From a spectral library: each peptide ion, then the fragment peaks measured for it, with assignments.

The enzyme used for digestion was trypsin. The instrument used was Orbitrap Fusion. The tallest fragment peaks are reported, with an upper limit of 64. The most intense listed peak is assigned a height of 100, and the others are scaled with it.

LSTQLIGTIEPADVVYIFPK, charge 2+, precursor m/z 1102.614
171.077 (8), 212.103 (11) [int(TQ-H2O)], 226.155 (9) [y2-H2O], 227.175 (12) [int(LI)],
230.112 (24) [int(TQ)], 242.151 (10) [int(QL)], 244.164 (22) [y2], 317.143 (14) [int(STQ)],
336.081 (8), 338.209 (11), 343.196 (20) [int(TQL)], 355.235 (11) [int(QLI)],
391.233 (43) [y3], 394.204 (9), 395.196 (9), 412.216 (14) [b4-H2O],
430.229 (60) [b4], 482.259 (16) [int(PADVV)], 496.278 (9), 498.287 (12),
506.254 (33), 506.338 (9), 507.289 (11), 508.282 (17),
515.317 (22) [a5], 525.303 (29) [b5-H2O], 526.291 (19) [b5-NH3], 543.313 (83) [b5],
559.276 (9), 605.325 (19), 611.381 (11), 620.372 (17),
638.382 (14) [b6-H2O], 645.322 (14) [int(PADVVY)], 656.399 (30) [b6], 667.383 (34) [y5],
718.405 (14), 758.410 (15), 778.439 (19), 796.453 (30) [b8-H2O],
887.459 (17), 905.476 (12), 943.527 (13), 944.461 (10),
986.482 (12), 1006.843 (11), 1023.475 (11), 1051.557 (14),
1067.178 (13), 1139.571 (10), 1148.630 (92) [y10], 1206.585 (20),
1236.131 (11), 1259.685 (16), 1261.681 (14), 1277.672 (82) [y11],
1390.757 (30) [y12], 1491.782 (23), 1492.809 (15), 1548.825 (100) [y14],
1661.912 (26) [y15], 1662.912 (34) [y15 isotope]
Est. probability: 99%

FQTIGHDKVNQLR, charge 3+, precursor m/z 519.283
136.075 (12), 147.112 (9), 149.044 (6), 165.102 (20),
167.055 (5), 173.423 (4), 175.118 (8) [y1], 187.144 (9),
201.086 (5), 259.107 (9) [b2-NH3], 276.134 (16) [b2], 281.050 (11),
299.061 (46), 333.192 (4), 344.976 (5), 359.028 (6),
415.036 (16), 423.886 (5), 428.260 (8), 433.257 (6),
433.759 (10), 446.724 (9), 448.236 (12), 464.254 (6),
464.585 (8), 465.746 (5), 466.249 (6), 485.283 (10),
505.279 (14) [y8 2+], 507.603 (14), 509.709 (23), 510.756 (6),
513.278 (8) [prec-H2O 3+], 524.246 (4), 529.308 (18), 530.305 (15) [y4],
533.791 (28) [y9 2+], 590.332 (19) [y10 2+], 628.377 (8), 629.374 (10) [y5],
630.361 (4), 631.349 (4), 631.851 (6) [y11-H2O 2+], 632.346 (9) [y11-NH3 2+],
634.304 (6), 640.857 (100) [y11 2+], 644.288 (9), 648.344 (5),
671.350 (4), 687.367 (8), 695.877 (7) [y12-H2O 2+], 696.374 (23) [y12-NH3 2+],
699.411 (5), 704.887 (9) [y12 2+], 705.360 (5), 710.338 (11),
715.324 (11), 730.413 (4), 746.379 (8), 757.465 (11) [y6],
807.316 (7), 809.367 (5), 872.493 (12) [y7], 1066.572 (7) [y9]
Est. probability: 99%